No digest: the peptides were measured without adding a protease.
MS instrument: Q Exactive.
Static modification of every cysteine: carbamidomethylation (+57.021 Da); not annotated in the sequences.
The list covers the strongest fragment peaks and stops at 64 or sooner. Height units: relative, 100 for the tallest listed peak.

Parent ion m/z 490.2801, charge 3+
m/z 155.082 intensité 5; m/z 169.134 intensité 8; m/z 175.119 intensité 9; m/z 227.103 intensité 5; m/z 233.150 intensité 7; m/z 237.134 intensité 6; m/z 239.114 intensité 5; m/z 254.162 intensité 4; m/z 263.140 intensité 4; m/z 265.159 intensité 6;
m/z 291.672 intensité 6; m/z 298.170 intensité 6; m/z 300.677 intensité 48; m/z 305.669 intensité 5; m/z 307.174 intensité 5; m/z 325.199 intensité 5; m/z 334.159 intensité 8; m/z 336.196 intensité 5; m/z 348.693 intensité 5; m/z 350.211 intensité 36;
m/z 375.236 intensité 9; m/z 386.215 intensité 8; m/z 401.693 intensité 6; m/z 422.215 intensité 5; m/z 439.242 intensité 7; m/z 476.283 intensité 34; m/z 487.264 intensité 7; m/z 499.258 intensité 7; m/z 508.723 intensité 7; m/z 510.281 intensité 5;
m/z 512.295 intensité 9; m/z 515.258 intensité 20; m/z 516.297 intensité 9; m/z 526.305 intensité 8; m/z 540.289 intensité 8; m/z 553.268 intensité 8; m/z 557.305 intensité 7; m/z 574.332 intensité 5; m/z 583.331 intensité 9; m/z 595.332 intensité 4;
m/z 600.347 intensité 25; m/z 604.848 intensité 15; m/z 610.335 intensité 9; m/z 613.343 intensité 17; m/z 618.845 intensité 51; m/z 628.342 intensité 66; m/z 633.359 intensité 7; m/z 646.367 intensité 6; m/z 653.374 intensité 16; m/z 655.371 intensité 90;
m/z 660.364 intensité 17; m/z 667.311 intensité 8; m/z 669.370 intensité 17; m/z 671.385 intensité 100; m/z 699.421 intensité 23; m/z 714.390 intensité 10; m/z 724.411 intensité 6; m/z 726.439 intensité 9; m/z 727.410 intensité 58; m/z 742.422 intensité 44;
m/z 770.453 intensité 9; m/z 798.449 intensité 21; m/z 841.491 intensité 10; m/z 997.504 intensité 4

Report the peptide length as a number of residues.
The peptide is 14 residues long.

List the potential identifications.
AGTRELVAPRANTL
Posterior probability: 99%

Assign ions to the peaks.
233.150 y2+ | 574.332 y5+ | 671.385 y6+ | 336.196 y6++ | 742.422 y7+ | 841.491 y8+ | 386.215 b4+ | 515.258 b5+ | 628.342 b6+ | 727.410 b7+ | 798.449 b8+ | 526.305 b10++ | 618.845 b12++ | 669.370 b13++ | 557.305 y5-NH3+ | 653.374 y6-H2O+ | 724.411 y7-H2O+ | 610.335 b6-H2O+ | 305.669 b6-H2O++ | 660.364 b13-H2O++ | 487.264 a5+ | 600.347 a6+ | 699.421 a7+ | 770.453 a8+ | 254.162 PR internal | 325.199 APR internal | 439.242 PRAN internal | 540.289 PRANT internal

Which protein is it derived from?
Epididymis-specific alpha-mannosidase (Man2b2, O54782, Mus musculus), residues 562 to 575.

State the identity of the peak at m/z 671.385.
m/z 671.385 is identified as y6+, representing the last 6 residues (PRANTL), charge 1+.

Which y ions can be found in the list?
y2, y5, y6, y7 and y8.